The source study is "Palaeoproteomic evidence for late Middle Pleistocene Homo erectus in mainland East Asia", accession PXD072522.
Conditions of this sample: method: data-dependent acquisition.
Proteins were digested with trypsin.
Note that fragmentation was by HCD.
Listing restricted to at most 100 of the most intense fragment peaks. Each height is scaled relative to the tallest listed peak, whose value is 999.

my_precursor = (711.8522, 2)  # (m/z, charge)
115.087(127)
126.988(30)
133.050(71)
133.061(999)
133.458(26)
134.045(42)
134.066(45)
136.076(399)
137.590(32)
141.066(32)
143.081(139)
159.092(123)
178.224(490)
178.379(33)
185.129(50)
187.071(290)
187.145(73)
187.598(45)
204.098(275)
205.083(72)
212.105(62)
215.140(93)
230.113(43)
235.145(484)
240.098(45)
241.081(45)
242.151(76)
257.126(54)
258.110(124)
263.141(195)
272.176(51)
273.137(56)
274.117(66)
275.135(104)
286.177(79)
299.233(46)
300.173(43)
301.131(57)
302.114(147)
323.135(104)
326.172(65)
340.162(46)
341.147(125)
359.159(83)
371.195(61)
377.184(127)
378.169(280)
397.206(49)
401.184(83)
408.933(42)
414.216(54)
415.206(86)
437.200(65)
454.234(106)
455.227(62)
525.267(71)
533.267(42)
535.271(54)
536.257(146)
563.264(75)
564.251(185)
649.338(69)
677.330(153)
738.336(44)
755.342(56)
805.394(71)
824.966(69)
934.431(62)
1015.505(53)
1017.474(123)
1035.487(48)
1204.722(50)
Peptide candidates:
* YVN[Deamidated]WIQQ[Deamidated]TIAAN [0.85]
* YVN[Deamidated]WIQ[Deamidated]QTIAAN [0.05]
Same sequence; the site is what is uncertain.
PTMs: deamidation on N3 and deamidation on Q7; Calculated monoisotopic mass: 1421.6827 Da; Matched intensity: 67%; Cleavages seen: 10 of 11; Measured neutral mass: 1421.690 Da; Order not shown by the fragments: Y1-V2
Annotated peaks (top candidate): 133.061 [y1], 204.098 [y2], 275.135 [y3], 263.141 [b2], 378.169 [b3], 564.251 [b4], 677.330 [b5], 805.394 [b6], 934.431 [b7], 1035.487 [b8], 187.071 [y2-NH3], 257.126 [y3-H2O], 258.110 [y3-NH3], 371.195 [y4-NH3], 1017.474 [b8-H2O], 235.145 [a2], 649.338 [a5], 115.087 [internal-AA-CO], 143.081 [internal-AA], 185.129 [internal-IA], 187.145 [internal-TI-CO], 215.140 [internal-TI], 242.151 [internal-IQ], 272.176 [internal-WI-CO], 274.117 [internal-N[Deamidated]W-CO], 286.177 [internal-TIA], 300.173 [internal-WI], 302.114 [internal-N[Deamidated]W], 341.147 [internal-QQ[Deamidated]T-H2O], 359.159 [internal-QQ[Deamidated]T], 401.184 [internal-VN[Deamidated]W], 136.076 [imm Y], 159.092 [imm W], 134.066 [y1 isotope]